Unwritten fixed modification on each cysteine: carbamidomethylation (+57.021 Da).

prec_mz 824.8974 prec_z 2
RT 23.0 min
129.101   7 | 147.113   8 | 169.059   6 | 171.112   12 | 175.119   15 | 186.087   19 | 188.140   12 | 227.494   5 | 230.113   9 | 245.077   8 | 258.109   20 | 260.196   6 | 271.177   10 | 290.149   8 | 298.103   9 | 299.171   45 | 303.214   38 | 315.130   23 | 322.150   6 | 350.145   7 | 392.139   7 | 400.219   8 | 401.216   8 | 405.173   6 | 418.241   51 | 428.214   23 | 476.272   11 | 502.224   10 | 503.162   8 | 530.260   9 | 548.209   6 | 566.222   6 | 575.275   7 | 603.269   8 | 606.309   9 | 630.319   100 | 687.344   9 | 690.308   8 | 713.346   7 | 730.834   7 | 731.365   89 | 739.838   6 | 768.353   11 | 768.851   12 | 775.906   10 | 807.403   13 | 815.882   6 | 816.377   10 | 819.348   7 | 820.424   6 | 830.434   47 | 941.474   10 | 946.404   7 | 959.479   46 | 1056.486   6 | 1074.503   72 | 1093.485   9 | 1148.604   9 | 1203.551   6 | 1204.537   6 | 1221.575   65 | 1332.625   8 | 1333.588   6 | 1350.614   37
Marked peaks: y1-H2O 129.10 | y1 147.11 | b2 171.11 | internal GQ 186.09 | internal QE-CO 230.11 | internal DE 245.08 | internal QE 258.11 | a3 271.18 | b3 299.17 | y2 303.21 | internal GQE 315.13 | a4 400.22 | y3-NH3 401.22 | internal QEF 405.17 | y3 418.24 | b4 428.21 | b5 575.28 | y5 630.32 | b6 690.31 | y12-H2O 2+ 730.83 | y6 731.37 | y12 2+ 739.84 | y13 2+ 768.35 | y13 2+ 13C 768.85 | prec-H2O 2+ 815.88 | prec-NH3 2+ 816.38 | b7 819.35 | y7 830.43 | y8-H2O 941.47 | y8 959.48 | y9-H2O 1056.49 | y9 1074.50 | y10-H2O 1203.55 | y10-NH3 1204.54 | y10 1221.58 | y11-NH3 1333.59 | y11 1350.61
Sequence: LGQEFDEVTPDDRK, 99%
Formula: C70H109N19O27
Theoretical neutral mass: 1647.7740 Da
Mass error: +3.8 ppm
Matched intensity: 79%
Backbone bonds with an ion: 12 of 13
Source protein: Fatty acid binding protein 4 (FABP4, A0AA95Z4A0)
Residues: 67-80

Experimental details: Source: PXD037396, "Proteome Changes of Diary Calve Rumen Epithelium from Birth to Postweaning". The sample was obtained from Bos taurus. Recorded for this sample: strain: Holstein; material: rumen epithelium. Digestion of the proteins employed trypsin. The mass spectrometer used was Q Exactive HF, with HCD as the fragmentation method.